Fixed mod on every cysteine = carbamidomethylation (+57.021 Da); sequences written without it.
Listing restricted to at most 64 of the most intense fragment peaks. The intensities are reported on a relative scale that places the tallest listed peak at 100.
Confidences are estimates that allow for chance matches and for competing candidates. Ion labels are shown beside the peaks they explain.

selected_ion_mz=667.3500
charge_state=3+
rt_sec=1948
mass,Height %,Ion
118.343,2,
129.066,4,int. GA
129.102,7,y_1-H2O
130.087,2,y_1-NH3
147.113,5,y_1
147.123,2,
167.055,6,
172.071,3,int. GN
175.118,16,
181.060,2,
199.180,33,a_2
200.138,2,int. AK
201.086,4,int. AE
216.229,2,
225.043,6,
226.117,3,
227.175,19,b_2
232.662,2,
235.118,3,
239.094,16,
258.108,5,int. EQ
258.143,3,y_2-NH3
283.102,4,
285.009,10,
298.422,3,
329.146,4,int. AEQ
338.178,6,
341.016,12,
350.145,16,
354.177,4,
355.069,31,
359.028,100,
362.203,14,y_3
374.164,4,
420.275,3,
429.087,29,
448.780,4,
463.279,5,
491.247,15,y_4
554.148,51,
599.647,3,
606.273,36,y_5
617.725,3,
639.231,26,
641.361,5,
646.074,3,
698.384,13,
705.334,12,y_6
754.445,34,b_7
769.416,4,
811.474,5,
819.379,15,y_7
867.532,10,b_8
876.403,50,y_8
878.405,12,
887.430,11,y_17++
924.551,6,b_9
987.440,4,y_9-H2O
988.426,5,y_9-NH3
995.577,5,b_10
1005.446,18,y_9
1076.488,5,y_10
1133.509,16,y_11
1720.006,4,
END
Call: LLAKAEQLGAEGNVDESQK [99%]
Modifications: none
Elemental formula: C84H142N24O32
Theoretical neutral mass: 1999.0222 Da
Intensity explained: 45%
Backbone bonds with an ion: 12 of 18
Species: Homo sapiens
Measured neutral mass: 1999.028 Da

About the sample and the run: Sample origin: Homo sapiens. Protein cleavage by trypsin. MS/MS fragmentation: HCD.